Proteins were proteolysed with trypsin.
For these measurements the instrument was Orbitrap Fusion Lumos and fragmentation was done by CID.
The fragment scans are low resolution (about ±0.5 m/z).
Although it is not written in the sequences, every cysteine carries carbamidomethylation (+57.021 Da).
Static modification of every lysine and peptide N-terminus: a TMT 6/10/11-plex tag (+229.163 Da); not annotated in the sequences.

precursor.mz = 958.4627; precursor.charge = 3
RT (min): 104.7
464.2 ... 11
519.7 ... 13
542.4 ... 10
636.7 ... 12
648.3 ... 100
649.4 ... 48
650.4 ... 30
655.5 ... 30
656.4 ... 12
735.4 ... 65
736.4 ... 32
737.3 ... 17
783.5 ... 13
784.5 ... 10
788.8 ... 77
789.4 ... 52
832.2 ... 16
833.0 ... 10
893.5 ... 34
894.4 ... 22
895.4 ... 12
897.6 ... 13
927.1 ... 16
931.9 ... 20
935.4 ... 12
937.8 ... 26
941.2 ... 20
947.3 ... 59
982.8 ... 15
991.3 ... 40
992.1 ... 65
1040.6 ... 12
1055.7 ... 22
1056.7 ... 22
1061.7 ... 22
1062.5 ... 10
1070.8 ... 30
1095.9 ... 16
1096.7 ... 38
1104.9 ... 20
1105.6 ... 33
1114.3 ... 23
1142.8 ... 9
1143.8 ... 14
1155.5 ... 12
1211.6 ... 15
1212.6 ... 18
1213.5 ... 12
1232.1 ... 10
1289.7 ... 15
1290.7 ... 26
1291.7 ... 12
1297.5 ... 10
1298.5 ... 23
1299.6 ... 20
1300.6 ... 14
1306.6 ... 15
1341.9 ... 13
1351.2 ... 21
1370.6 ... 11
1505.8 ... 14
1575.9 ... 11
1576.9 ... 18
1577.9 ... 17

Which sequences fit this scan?
1. AAGLLGANSASFSQASGNM(ox)GTSPSSMAR | 0.99

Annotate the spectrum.
mz,ion
464.2,y4
542.4,b4
648.3,y6
649.4,y6 M+1
655.5,b5
656.4,b5 M+1
735.4,y7
736.4,y7 M+1
783.5,b7
788.8,b15++
832.2,b16++
893.5,y9
894.4,y9 M+1
897.6,b8
991.3,b19++
1040.6,y10
1055.7,b10
1142.8,b11
1211.6,y12
1289.7,b12
1298.5,y13
1299.6,y13 M+1
1575.9,b15

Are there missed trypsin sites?
The peptide contains none.

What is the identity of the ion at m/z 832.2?
At m/z 832.2 the ion is b16++, which denotes the first 16 residues (AAGLLGANSASFSQAS), charge 2+.